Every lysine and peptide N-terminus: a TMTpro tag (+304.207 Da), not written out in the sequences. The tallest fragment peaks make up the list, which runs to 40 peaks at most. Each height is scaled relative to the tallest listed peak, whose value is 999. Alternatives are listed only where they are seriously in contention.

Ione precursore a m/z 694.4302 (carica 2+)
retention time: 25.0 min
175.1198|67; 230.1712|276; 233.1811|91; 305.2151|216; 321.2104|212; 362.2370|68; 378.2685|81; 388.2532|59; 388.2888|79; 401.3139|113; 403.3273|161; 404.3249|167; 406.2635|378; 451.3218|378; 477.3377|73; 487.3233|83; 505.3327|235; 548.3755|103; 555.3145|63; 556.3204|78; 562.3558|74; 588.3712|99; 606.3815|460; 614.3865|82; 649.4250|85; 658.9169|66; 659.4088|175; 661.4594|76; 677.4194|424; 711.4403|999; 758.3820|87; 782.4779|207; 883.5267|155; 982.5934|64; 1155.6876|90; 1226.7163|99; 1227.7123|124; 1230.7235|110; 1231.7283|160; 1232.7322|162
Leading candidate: TVTAPYK 0.99
Formula: C52[13C]14H108N10[15N]4O17 | Monoisotopic mass: 1386.8368 Da | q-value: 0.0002 | Organism: Mus musculus
Identified fragments: 305.2151 = tag ion, 378.2685 = a(1), 406.2635 = b(1), 451.3218 = y(1), 477.3377 = a(2), 487.3233 = b(2)-H2O, 505.3327 = b(2), 588.3712 = b(3)-H2O, 606.3815 = b(3), 614.3865 = y(2), 649.4250 = a(4), 659.4088 = b(4)-H2O, 677.4194 = b(4), 711.4403 = y(3), 782.4779 = y(4), 883.5267 = y(5), 982.5934 = y(6)

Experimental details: Sample origin: Mus musculus. The study examines how protein solubility (the insoluble proteome) changes in mouse white adipose tissue with aging. Soluble and insoluble tissue fractions were labeled with 18-plex TMT, pooled into one mix, and analyzed as a series of basic pH reverse phase fractions. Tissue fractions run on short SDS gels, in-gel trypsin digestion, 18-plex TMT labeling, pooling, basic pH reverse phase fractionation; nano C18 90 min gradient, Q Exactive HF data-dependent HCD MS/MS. Sample conditions: run type: fraction series; material: white adipose tissue; fraction: basic pH reverse phase fraction 34. Protein cleavage by trypsin. Peptides were fragmented with HCD and the spectra were recorded on Q Exactive HF.